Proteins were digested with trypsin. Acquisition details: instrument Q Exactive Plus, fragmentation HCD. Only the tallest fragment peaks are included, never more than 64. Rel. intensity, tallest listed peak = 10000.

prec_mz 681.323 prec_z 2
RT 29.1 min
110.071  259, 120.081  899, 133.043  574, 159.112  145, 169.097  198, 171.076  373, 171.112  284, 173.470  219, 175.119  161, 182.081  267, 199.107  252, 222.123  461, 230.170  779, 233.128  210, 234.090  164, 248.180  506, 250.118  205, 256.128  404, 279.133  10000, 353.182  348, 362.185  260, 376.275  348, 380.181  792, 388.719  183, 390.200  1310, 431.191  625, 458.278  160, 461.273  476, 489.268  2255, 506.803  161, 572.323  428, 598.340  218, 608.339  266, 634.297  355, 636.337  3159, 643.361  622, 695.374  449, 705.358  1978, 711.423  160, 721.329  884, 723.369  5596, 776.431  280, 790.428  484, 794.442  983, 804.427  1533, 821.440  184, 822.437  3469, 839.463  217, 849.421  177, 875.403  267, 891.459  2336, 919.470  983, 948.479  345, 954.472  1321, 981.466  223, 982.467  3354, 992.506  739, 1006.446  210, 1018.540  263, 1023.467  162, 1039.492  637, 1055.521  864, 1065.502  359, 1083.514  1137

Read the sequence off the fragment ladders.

The uncharged mass of the precursor at m/z 681.323 (2+) is 1360.631 Da.

Stepping through the y ions from the C-terminus, beginning from water plus a proton (19.018):
y1 182.081: +163.063 = Y
y2 279.133: +97.052 = P
y3 380.181: +101.048 = T
Step from the final y ion to the whole peptide (MH+): 981.46 = a gap of unknown composition

b ions, from the N-terminus, starting at a proton (1.007):
b1 390.200: +389.193 = C(+57.02) with the terminal +229.16
b2 489.268: +99.068 = V
b3 636.337: +147.069 = F
b4 723.369: +87.032 = S
b5 822.437: +99.068 = V
b6 982.467: +160.030 = C(+57.02)
b7 1083.514: +101.047 = T
Delta mass, final b ion to full peptide (MH+ minus water): 260.11 = a gap that fits L/I + M(+15.99), or P + Y (order open)

The matched sequence, [TMT6plex]-C[Carbamidomethyl]VFSVC[Carbamidomethyl]TPY, has a theoretical mass of 1360.636 Da.

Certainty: 99%
Fragment annotation: F immonium (120.081), C(cam) immonium (133.043), int. TP-CO (171.112), y1 (182.081), int. TP (199.107), tag ion (230.170), y2 (279.133), y3 (380.181), b1 (390.200), a2 (461.273), b2 (489.268), a3 (608.339), b3 (636.337), a4 (695.374), b4-H2O (705.358), b4 (723.369), a5 (794.442), b5-H2O (804.427), b5 (822.437), a6 (954.472), b6 (982.467), a7 (1055.521), b7-H2O (1065.502), b7 (1083.514)